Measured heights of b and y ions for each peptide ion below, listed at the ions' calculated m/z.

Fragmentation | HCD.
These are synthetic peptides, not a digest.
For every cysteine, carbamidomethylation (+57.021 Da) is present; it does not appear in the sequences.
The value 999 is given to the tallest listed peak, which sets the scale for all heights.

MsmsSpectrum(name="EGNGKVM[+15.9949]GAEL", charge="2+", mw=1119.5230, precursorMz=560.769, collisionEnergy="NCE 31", mz=np.array([132.102, 187.071, 261.145, 301.114, 486.231, 495.221, 536.238, 585.299, 732.334, 763.402, 820.423, 860.393, 934.466, 989.436, 991.488]), int=np.array([999, 191, 361, 85, 191, 106, 128, 128, 213, 191, 213, 361, 106, 361, 106]), ann=["y1", "b2", "y2", "b3", "b5", "b10++", "y5", "b6", "b7", "y7", "y8", "b9", "y9", "b10", "y10"])

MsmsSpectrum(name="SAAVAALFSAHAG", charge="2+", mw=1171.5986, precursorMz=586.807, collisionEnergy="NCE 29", mz=np.array([159.076, 230.114, 284.135, 329.182, 355.172, 400.219, 442.204, 471.256, 472.253, 543.291, 584.340, 589.273, 702.357, 731.409, 773.394, 844.431, 943.500, 1014.537]), int=np.array([370, 999, 300, 270, 70, 150, 240, 120, 40, 10, 50, 420, 300, 10, 430, 719, 150, 90]), ann=["b2", "b3", "y3", "b4", "y4", "b5", "y5", "b6", "y10++", "y12++", "b7", "y6", "y7", "b8", "y8", "y9", "y10", "y11"])

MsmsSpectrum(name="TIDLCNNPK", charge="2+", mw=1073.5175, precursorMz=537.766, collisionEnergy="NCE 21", mz=np.array([215.139, 244.166, 330.166, 358.208, 430.700, 443.250, 472.251, 487.242, 632.282, 745.366, 831.367, 860.393]), int=np.array([430, 40, 130, 10, 50, 40, 40, 40, 150, 110, 10, 999]), ann=["b2", "y2", "b3", "y3", "y7++", "b4", "y4", "y8++", "y5", "y6", "b7", "y7"])

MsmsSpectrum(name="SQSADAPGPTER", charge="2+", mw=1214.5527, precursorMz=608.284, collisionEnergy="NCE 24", mz=np.array([175.119, 216.098, 303.130, 374.167, 489.194, 500.738, 502.262, 559.283, 560.231, 564.768, 656.336, 727.373, 842.400, 913.437, 1000.469, 1041.448]), int=np.array([20, 579, 130, 50, 110, 40, 30, 50, 210, 20, 999, 240, 290, 170, 719, 10]), ann=["y1", "b2", "b3", "b4", "b5", "y10++", "y4", "y5", "b6", "y11++", "y6", "y7", "y8", "y9", "y10", "b11"])

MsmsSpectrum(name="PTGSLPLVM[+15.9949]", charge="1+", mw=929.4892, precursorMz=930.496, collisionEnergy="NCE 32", mz=np.array([166.053, 199.108, 256.129, 265.122, 343.161, 378.206, 456.245, 475.258, 553.298, 588.343, 666.382, 765.451]), int=np.array([60, 40, 50, 320, 180, 30, 170, 999, 70, 50, 80, 70]), ann=["y1", "b2", "b3", "y2", "b4", "y3", "b5", "y4", "b6", "y5", "b7", "b8"])

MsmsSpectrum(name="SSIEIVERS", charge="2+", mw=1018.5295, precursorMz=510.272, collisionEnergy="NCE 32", mz=np.array([106.050, 175.071, 262.151, 288.155, 391.194, 417.198, 423.240, 490.262, 530.282, 603.346, 732.389, 845.473, 914.494, 932.505]), int=np.array([40, 110, 80, 60, 140, 110, 30, 460, 20, 679, 999, 220, 10, 30]), ann=["y1", "b2", "y2", "b3", "y3", "b4", "y7++", "y4", "b5", "y5", "y6", "y7", "b8", "y8"])

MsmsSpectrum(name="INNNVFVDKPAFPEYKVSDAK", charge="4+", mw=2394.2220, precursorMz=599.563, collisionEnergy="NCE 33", mz=np.array([147.113, 218.150, 228.134, 324.190, 333.177, 342.177, 405.721, 420.209, 451.235, 456.220, 518.769, 519.277, 532.275, 565.298, 571.304, 592.303, 614.321, 627.822, 647.372, 659.347, 676.348, 685.358, 688.358, 702.357, 723.372, 740.396, 750.379, 761.387, 793.404, 797.909, 810.436, 847.443, 916.452, 920.978, 939.478, 970.512, 1027.533, 1036.531, 1183.599, 1254.636, 1351.689, 1479.784, 1594.811]), int=np.array([310, 999, 320, 20, 50, 40, 130, 200, 40, 60, 539, 549, 20, 60, 20, 170, 100, 40, 190, 50, 470, 30, 30, 30, 40, 240, 60, 20, 40, 170, 230, 180, 20, 440, 90, 80, 50, 609, 80, 50, 440, 20, 20]), ann=["y1", "y2", "b2", "y6++", "y3", "b3", "y7++", "y4", "y12+++", "b4", "y9++", "y5", "y14+++", "y15+++", "b10++", "y10++", "y16+++", "y11++", "y6", "b17+++", "y12++", "y18+++", "b18+++", "b6", "y19+++", "y13++", "b20+++", "y20+++", "b14++", "y14++", "y7", "y15++", "b8", "y16++", "y8", "y17++", "y18++", "y9", "y10", "y11", "y12", "y13", "y14"])

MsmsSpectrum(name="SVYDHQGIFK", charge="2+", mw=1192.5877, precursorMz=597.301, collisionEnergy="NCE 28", mz=np.array([147.113, 187.108, 294.181, 365.206, 422.719, 464.287, 504.251, 553.785, 592.345, 602.257, 729.404, 787.337, 844.431, 900.421, 1007.495, 1047.489]), int=np.array([350, 330, 280, 160, 80, 130, 999, 120, 140, 90, 340, 100, 420, 290, 989, 160]), ann=["y1", "b2", "y2", "y6++", "y7++", "y4", "y8++", "y9++", "y5", "b5", "y6", "b7", "y7", "b8", "y8", "b9"])

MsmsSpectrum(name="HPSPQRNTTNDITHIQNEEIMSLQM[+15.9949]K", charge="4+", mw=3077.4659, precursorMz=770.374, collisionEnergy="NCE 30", mz=np.array([147.113, 235.119, 294.148, 422.207, 533.926, 571.620, 614.306, 622.323, 624.789, 652.321, 681.331, 695.335, 731.855, 738.349, 753.363, 776.044, 800.385, 856.927, 866.447, 919.781, 948.792, 981.143, 995.490, 1042.499, 1107.020, 1124.533, 1238.576, 1366.634]), int=np.array([154, 999, 384, 77, 230, 77, 307, 307, 230, 154, 230, 461, 692, 692, 384, 307, 538, 77, 461, 77, 230, 615, 230, 461, 154, 154, 154, 154]), ann=["y1", "b2", "y2", "y3", "b14+++", "b15+++", "b16+++", "y5", "b11++", "b17+++", "b12++", "b18+++", "b13++", "b19+++", "y6", "b20+++", "b14++", "b15++", "y7", "y23+++", "y24+++", "y25+++", "y8", "b18++", "b19++", "y9", "y10", "y11"])

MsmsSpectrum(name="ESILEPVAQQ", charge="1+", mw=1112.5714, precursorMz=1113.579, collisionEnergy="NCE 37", mz=np.array([147.076, 217.082, 275.135, 330.166, 346.172, 443.250, 445.241, 542.293, 572.293, 669.345]), int=np.array([999, 548, 451, 919, 467, 242, 81, 983, 48, 32]), ann=["y1", "b2", "y2", "b3", "y3", "b4", "y4", "y5", "b5", "b6"])

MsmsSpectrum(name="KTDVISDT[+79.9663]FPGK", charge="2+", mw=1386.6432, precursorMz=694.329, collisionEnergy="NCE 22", mz=np.array([147.113, 230.150, 301.187, 345.177, 444.245, 448.255, 557.329, 629.269, 744.296, 759.388, 831.328, 940.402, 944.412, 1043.481, 1087.471, 1158.508, 1241.545, 1259.556]), int=np.array([150, 120, 999, 180, 300, 490, 529, 190, 150, 390, 629, 180, 420, 250, 410, 240, 130, 440]), ann=["y1", "b2", "y3", "b3", "b4", "y4", "b5", "y5", "y6", "b7", "y7", "b8", "y8", "y9", "b9", "y10", "b11", "y11"])

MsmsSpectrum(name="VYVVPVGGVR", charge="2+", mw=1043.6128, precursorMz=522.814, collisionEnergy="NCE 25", mz=np.array([263.139, 292.679, 342.214, 362.207, 388.230, 461.276, 473.279, 487.299, 584.352, 683.420, 782.488, 945.552]), int=np.array([490, 100, 40, 529, 20, 110, 20, 10, 999, 290, 480, 30]), ann=["b2", "y6++", "y7++", "b3", "y4", "b4", "y9++", "y5", "y6", "y7", "y8", "y9"])